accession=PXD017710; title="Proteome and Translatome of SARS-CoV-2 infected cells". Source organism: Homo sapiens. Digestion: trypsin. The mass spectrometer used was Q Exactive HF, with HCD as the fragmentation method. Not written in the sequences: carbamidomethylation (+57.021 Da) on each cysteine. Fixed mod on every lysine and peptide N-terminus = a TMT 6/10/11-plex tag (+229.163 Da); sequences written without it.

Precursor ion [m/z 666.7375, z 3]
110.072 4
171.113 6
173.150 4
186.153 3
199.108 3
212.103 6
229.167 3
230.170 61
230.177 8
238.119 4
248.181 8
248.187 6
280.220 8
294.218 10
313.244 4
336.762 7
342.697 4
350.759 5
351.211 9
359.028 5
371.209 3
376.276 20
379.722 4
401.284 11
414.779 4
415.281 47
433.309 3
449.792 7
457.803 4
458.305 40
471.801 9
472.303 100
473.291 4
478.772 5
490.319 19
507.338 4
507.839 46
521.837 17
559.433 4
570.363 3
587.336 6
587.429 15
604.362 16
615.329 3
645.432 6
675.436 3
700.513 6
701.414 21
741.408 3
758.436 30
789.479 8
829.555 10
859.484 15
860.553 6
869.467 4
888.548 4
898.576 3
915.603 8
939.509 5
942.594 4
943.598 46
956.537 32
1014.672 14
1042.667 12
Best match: KIENVPTGPNNK
Conf.: 99%
Other candidates: nothing close
Modified residues: only the fixed ones | Chemical formula: C80[13C]12H155N20[15N]3O25 | Theoretical neutral mass: 1997.1878 Da | Mass error: +1.4 ppm | Bonds covered: 11 of 11 | Source protein: Peptidyl-prolyl cis-trans isomerase H (PPIH, O43447) | Organism: Homo sapiens
Fragment annotation:
ion	m/z
y1	376.276
y2	490.319
y3	604.362
y4	701.414
y4^2	351.211
y5	758.436
y5^2	379.722
y6	859.484
y7	956.537
y7^2	478.772
b1	587.429
b1^2	294.218
b2	700.513
b2^2	350.759
b3	829.555
b3^2	415.281
b4	943.598
b4^2	472.303
b5	1042.667
b5^2	521.837
b6^2	570.363
y2-17	473.291
y3-17	587.336
y4-17^2	342.697
y5-17	741.408
y5-17^2	371.209
y7-17	939.509
a1	559.433
a4	915.603
a5	1014.672
internal PT-28	171.113
internal PT	199.108
internal PN	212.103
tag ion	230.170